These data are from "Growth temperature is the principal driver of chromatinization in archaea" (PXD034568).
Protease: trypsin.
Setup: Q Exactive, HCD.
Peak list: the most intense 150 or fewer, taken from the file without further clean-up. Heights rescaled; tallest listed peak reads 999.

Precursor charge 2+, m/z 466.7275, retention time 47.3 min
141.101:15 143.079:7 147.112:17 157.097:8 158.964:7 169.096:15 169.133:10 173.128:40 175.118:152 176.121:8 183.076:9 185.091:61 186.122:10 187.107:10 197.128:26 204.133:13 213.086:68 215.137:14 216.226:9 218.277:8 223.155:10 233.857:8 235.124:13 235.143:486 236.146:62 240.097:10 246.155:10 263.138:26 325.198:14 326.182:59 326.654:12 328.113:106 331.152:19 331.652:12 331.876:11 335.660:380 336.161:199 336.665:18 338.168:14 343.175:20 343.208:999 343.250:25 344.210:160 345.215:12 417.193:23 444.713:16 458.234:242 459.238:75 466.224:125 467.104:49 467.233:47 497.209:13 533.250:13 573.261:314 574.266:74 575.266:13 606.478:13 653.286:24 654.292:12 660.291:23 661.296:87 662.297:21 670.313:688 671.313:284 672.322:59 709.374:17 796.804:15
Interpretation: VYPDDPAR
Match confidence: very high, 99%
Theoretical neutral mass: 931.4399 Da; Explained intensity: 86%; Bond coverage: 7 of 7; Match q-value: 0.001; Protein: coenzyme-B sulfoethylthiotransferase (MMALV_04000, M9SBG6); Observed mass: 931.440 Da
Assigned peaks: 175.118 (y1) | 246.155 (y2) | 343.208 (y3) | 458.234 (y4) | 573.261 (y5) | 670.313 (y6) | 335.660 (y6^2) | 417.193 (y7^2) | 263.138 (b2) | 325.198 (y3-H2O) | 326.182 (y3-NH3) | 653.286 (y6-NH3) | 326.654 (y6-H2O^2) | 235.143 (a2) | 141.101 (internal PA-CO) | 169.096 (internal PA) | 185.091 (internal PD-CO) | 213.086 (internal PD) | 328.113 (internal PDD) | 176.121 (y1 13C) | 236.146 (a2 13C) | 336.161 (y6^2 13C) | 336.665 (y6^2 13C2) | 344.210 (y3 13C) | 345.215 (y3 13C2) | 459.238 (y4 13C) | 574.266 (y5 13C) | 575.266 (y5 13C2) | 654.292 (y6-NH3 13C) | 671.313 (y6 13C) | 672.322 (y6 13C2)